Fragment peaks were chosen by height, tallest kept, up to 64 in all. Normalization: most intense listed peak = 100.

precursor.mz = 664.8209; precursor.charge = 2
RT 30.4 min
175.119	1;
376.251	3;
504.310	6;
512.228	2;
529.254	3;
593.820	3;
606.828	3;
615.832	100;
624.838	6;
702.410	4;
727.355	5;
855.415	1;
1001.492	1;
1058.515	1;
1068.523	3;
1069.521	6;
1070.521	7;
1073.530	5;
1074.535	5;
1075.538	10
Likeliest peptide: (tmtpro)-AQPTPGMS(ph)R
How sure: good
Modifications: a TMTpro tag on the N-terminus and phosphorylation on S8
Monoisotopic mass: 1327.6280 Da
Share of listed intensity explained: 70%
Bonds covered: 4 of 8
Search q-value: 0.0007
Protein: Protein AHNAK2 (AHNAK2, Q8IVF2)
Residues: 440-448
Protein's organism: Homo sapiens
Precursor neutral mass: 1327.627 Da
Order taken from the database: P3-T4, P5-S8
What each peak is: 175.12 (y(1)); 376.25 (b(1)); 504.31 (b(2)); 529.25 (y(5)-H3PO4); 615.83 (parent-H3PO4^2+); 702.41 (b(4)); 727.36 (y(7)-H3PO4); 855.42 (y(8)-H3PO4)

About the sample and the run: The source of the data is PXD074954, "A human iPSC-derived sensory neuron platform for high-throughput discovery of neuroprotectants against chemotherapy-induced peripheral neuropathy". The biological material was derived from Homo sapiens. The study builds a human iPSC-derived sensory neuron model of paclitaxel-induced axon degeneration and screens kinase inhibitors for neuroprotection, identifying STE20 kinases (MAP4K4, MINK1, TNIK) as targets. This dataset holds the 24 high-pH reversed-phase fractions of one TMTpro 18plex phosphoproteome multiplex, in which the compared conditions are mixed within each run. Sample details: run type: fraction series; extract: Fe-NTA phosphopeptide enrichment; fraction: 11. Cleavage enzyme: trypsin. The peptide ions were fragmented by HCD; the mass spectrometer was Orbitrap Ascend.